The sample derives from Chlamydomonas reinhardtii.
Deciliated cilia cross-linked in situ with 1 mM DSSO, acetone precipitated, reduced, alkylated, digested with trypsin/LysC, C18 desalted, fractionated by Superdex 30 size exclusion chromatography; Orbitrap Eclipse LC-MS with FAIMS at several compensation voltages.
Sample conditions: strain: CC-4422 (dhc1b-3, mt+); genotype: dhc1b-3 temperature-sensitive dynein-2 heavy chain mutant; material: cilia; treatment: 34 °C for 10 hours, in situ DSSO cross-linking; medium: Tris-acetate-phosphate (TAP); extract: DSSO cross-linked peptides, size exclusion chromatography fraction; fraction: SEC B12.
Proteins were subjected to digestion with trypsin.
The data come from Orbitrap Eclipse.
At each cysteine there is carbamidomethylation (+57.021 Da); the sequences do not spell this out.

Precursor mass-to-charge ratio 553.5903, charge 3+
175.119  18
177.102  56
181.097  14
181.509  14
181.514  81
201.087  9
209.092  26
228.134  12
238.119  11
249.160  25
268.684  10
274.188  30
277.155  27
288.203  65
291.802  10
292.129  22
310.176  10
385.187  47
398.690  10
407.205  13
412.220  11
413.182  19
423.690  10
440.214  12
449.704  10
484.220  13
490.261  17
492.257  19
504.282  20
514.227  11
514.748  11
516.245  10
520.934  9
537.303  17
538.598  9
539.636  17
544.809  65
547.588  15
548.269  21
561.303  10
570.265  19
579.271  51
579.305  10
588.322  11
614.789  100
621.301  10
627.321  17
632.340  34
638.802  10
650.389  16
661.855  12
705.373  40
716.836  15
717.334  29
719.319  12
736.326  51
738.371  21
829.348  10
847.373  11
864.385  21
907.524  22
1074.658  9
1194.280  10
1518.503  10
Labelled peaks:
175.119 → y1 +R
288.203 → y2 +L
490.261 → y4 +SD
627.321 → y5 +H
407.205 → y6++ +W
514.748 → y8++ +TN
579.271 → y9++ +E
614.789 → y10++ +A
716.836 → y12++ +GF
398.690 → y6-NH3++
570.265 → y9-H2O++
209.092 → b2-H2O
413.182 → b4-H2O
484.220 → b5-H2O
547.588 → precursor-H2O+++
Top hit: EPGFAETNWHSDLR
Reliability: very strong, 99%
Molecular formula: C73H103N21O24
Calculated mass: 1657.7485 Da
Precursor error: +0.4 ppm
Share of listed intensity explained: 29%
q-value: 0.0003
Taxon: Chlamydomonas reinhardtii
Residues whose order the peaks leave open: E1-P2, G3-F4, T7-N8, S11-D12